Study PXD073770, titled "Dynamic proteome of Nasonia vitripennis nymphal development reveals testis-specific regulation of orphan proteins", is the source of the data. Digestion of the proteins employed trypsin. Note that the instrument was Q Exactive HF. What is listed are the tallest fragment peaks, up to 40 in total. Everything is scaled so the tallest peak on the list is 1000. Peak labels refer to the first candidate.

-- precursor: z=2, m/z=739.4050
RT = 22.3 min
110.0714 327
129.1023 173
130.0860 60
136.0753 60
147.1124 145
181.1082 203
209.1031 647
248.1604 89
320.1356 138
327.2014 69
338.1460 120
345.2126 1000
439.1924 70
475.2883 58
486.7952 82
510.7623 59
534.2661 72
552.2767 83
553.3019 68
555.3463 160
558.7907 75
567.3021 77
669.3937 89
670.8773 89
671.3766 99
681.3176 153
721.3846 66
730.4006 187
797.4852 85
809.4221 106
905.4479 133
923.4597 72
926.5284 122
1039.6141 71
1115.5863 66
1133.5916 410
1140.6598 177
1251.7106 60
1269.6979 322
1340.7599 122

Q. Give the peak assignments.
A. 110.0714 [immonium H] | 129.1023 [y1-H2O+] | 130.0860 [y1-NH3+] | 147.1124 [y1+] | 181.1082 [a2+] | 209.1031 [b2+] | 248.1604 [y2+] | 320.1356 [b3-H2O+] | 327.2014 [y3-H2O+] | 338.1460 [b3+] | 345.2126 [y3+] | 439.1924 [b4+] | 510.7623 [b9++] | 534.2661 [b5-H2O+] | 552.2767 [b5+] | 555.3463 [y5+] | 558.7907 [b10-NH3++] | 567.3021 [b10++] | 669.3937 [y6+] | 670.8773 [y12++] | 671.3766 [y12++ isotope] | 681.3176 [b6+] | 730.4006 [precursor-H2O++] | 797.4852 [y7+] | 809.4221 [b7+] | 905.4479 [b8-H2O+] | 923.4597 [b8+] | 926.5284 [y8+] | 1039.6141 [y9+] | 1115.5863 [b10-H2O+] | 1133.5916 [b10+] | 1140.6598 [y10+] | 1269.6979 [y11+]

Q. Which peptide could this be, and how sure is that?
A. HAETLEKNPLPTK, 99%

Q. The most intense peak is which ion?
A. For m/z 345.2126, the assignment is y3+: the last 3 residues (PTK), charge 1+.